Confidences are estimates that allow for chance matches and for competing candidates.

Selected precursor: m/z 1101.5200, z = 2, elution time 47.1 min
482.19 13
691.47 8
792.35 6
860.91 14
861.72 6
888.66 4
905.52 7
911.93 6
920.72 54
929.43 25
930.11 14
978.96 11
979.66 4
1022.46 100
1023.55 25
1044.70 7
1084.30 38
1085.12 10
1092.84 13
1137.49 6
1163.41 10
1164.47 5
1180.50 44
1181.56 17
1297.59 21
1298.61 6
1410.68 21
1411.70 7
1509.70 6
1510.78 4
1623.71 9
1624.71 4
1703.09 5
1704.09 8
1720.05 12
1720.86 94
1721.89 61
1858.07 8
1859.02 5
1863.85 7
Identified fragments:
- y_7, 691.47
- y_10 +GC[+57.0215]N, 1022.46
- y_11 +D, 1137.49
- y_12 +C[+57.0215], 1297.59
- y_13 +I, 1410.68
- y_14 +V, 1509.70
- y_15 +N, 1623.71
- y_16 +P, 1720.86
- y_16^2, 860.91
- y_17 +H, 1858.07
- y_17^2, 929.43
- y_18^2 +V, 978.96
- y_19^2 +M, 1044.70
- b_4, 482.19
- b_7 +PNV, 792.35
- b_8 +I, 905.52
- b_10 +C[+57.0215]D, 1180.50
- b_17, 1863.85
- y_17-H2O^2, 920.72
- b_10-NH3, 1163.41
- prec-H2O^2, 1092.84
- y_10 iso1, 1023.55
- b_10-NH3 iso1, 1164.47
- b_10 iso1, 1181.56
- y_12 iso1, 1298.61
- y_13 iso1, 1411.70
- y_14 iso1, 1510.78
- y_15 iso1, 1624.71
- y_16 iso1, 1721.89
- y_17 iso1, 1859.02
Peptide: NMVHPNVIC[+57.0215]DGC[+57.0215]NGPVVGTR[+6.0201], 0.99
Elemental formula: C83[13C]6H146N30O29S3
Theoretical neutral mass: 2201.0235 Da
Precursor mass error: +0.9 ppm
From protein: Sequestosome-1 (Sqstm1, Q64337)
Observed mass: 2201.025 Da
Residues whose order the peaks leave open: G11-N13, G14-V17, G18-R20

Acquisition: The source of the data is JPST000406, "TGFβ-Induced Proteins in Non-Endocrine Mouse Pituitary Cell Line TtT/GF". Taxon: Mus musculus. Sample conditions: strain: TtT/GF; material: cultured cells; silac mix: vehicle (light) and TGFβ (heavy); fraction: fraction 13. Protein cleavage by trypsin. The data come from LTQ Orbitrap. Low-resolution MS/MS; allow 0.5 m/z on fragment masses.